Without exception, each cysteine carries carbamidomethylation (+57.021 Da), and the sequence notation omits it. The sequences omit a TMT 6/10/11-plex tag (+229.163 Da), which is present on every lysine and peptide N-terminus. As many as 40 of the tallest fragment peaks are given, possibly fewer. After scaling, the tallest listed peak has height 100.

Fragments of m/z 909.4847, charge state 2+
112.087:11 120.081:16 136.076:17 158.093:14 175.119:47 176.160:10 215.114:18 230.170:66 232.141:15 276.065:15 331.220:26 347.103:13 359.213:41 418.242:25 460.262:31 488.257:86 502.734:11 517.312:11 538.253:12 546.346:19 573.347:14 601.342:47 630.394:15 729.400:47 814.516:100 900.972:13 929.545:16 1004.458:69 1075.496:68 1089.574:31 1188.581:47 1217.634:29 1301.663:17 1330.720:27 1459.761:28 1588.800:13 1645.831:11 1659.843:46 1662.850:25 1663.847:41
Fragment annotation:
  175.119 y1
  232.141 y2
  418.242 y4
  517.312 y5
  630.394 y6
  814.516 y8
  929.545 y9
  1089.574 y10
  1217.634 y11
  1330.720 y12
  1459.761 y13
  359.213 b1
  488.257 b2
  601.342 b3
  729.400 b4
  1004.458 b6
  1075.496 b7
  1188.581 b8
  1301.663 b9
  158.093 y1-NH3
  215.114 y2-NH3
  331.220 a1
  460.262 a2
  573.347 a3
  900.972 p-NH3 2+
  276.065 CD internal
  347.103 CDA internal
  112.087 R-NH3 immonium
  230.170 whole tag
Match: EEIQCDALLVSVGR [0.99]
Modifications: only the fixed ones; Chemical formula: C74[13C]4H133N20[15N]O26S; Precursor error: -0.4 ppm; Backbone bonds with an ion: 12 of 13; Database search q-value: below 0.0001

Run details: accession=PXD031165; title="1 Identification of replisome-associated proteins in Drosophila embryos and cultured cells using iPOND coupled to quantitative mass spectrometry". This sample is of Drosophila melanogaster origin. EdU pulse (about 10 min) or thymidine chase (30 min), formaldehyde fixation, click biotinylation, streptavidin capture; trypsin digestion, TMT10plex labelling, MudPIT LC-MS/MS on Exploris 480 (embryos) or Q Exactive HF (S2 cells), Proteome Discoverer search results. The sample: extract: iPOND streptavidin pull-down of EdU-labelled nascent chromatin; multiplexed conditions: EdU pulse and thymidine chase replicates. The sample was digested using trypsin. Frag. method: HCD.